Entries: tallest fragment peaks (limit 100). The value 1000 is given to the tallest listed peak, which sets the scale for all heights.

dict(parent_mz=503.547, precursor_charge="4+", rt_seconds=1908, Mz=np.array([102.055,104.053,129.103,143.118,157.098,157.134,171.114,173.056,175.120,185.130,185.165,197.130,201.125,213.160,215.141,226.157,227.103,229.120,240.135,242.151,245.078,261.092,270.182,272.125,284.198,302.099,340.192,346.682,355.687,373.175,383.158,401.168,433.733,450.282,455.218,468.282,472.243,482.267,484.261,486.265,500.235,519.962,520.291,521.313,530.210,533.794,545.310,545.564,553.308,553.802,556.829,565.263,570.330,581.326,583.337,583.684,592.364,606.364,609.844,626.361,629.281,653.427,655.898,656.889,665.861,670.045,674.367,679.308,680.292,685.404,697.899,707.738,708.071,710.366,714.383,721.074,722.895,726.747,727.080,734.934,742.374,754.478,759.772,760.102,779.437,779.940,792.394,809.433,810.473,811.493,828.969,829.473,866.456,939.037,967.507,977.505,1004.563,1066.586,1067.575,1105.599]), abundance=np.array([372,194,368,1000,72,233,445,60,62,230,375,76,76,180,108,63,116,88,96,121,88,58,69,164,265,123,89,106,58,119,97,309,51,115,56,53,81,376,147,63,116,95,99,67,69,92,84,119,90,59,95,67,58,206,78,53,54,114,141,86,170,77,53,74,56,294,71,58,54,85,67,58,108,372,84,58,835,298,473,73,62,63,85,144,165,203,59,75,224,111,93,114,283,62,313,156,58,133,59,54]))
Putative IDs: {"AVALVLPELKGKLNGMAMR": "very high"}
Elemental formula: C89H159N25O23S2; Intensity explained: 36%; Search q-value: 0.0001; From protein: Glyceraldehyde-3-phosphate dehydrogenase (gap, A0A6N7IU28); Residues: 215-233
Labelled peaks: 143.12 is a2 | 722.90 is y13++ | 171.11 is b2 | 482.27 is y13+++ | 102.06 is imm(E) | 284.20 is VAL internal | 779.94 is y14++ isotope | 104.05 is imm(M) | 779.44 is y14++ | 977.51 is y9 | 609.84 is y11++ | 242.15 is b3 | 829.47 is y15++ isotope | 519.96 is y14+++ | 828.97 is y15++ | 553.31 is y10++ | 714.38 is y13-NH3++ | 674.37 is y12++ | 565.26 is y5 | 175.12 is y1 | 792.39 is y7 | 679.31 is y6 | 665.86 is y12-NH3++ | 1105.60 is y10 | 468.28 is PELK internal

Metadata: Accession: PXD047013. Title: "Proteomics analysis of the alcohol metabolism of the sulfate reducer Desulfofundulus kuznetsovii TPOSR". Sampled organism(s): Desulfofundulus sp. TPOSR. Sample conditions: strain: TPOSR (DSM 110707); genome: GCF_011393055.1; material: cells; treatment: lactate (20 mM) as electron donor; time: mid-exponential phase. Proteolysis was carried out with trypsin. MS2 spectra: HCD, acquired on Orbitrap Exploris 480.